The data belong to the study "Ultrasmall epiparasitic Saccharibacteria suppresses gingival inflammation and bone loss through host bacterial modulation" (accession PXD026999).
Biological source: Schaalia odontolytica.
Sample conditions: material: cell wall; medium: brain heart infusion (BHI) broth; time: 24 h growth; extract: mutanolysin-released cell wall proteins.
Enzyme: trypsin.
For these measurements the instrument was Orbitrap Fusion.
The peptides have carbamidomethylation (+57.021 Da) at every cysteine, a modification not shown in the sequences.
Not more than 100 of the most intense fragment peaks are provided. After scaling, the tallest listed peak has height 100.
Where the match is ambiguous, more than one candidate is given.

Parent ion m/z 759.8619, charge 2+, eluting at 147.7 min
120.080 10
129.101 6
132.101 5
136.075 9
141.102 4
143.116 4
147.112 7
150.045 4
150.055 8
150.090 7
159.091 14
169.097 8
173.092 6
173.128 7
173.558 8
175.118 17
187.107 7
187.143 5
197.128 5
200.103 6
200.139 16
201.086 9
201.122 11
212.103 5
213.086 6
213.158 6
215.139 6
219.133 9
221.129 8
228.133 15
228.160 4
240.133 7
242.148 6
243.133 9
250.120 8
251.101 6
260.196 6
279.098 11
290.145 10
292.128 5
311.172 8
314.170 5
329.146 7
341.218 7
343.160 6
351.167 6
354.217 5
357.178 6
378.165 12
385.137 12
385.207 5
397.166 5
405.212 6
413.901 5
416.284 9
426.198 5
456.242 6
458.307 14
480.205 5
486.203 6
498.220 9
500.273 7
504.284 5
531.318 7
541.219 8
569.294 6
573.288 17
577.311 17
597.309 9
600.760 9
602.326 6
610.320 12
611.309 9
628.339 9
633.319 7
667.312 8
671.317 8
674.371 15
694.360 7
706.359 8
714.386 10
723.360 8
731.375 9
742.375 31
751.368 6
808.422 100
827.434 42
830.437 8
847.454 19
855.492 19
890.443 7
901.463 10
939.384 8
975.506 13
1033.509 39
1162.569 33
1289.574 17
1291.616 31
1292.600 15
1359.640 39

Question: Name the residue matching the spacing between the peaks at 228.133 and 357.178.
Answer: For a gap of 129.045, the match is glutamate (E), with residue mass 129.043.

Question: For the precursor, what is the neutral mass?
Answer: M = (m/z − 1.00728) × 2 = 1517.709 Da.

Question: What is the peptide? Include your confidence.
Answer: NLEEGETLEVTER
Match probability: 0.90

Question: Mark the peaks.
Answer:
* 175.118 = y1
* 200.139 = a2
* 228.133 = b2
* 357.178 = b3
* 405.212 = y3
* 504.284 = y4
* 633.319 = y5
* 751.368 = prec-NH3(2+)
* 830.437 = y7-NH3
* 847.454 = y7
* 1033.509 = y9
* 1162.569 = y10
* 1291.616 = y11

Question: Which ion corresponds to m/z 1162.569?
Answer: m/z 1162.569 is identified as y10, representing the last 10 residues (EGETLEVTER), charge 1+.

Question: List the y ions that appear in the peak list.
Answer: y1, y3, y4, y5, y7, y9, y10 and y11.

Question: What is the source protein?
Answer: ATP synthase subunit beta (atpD, A0A857A8Q1), residues 112 to 124.

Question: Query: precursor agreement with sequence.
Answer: The calculated value is m/z 759.8677, and the resulting error is -7.7 ppm.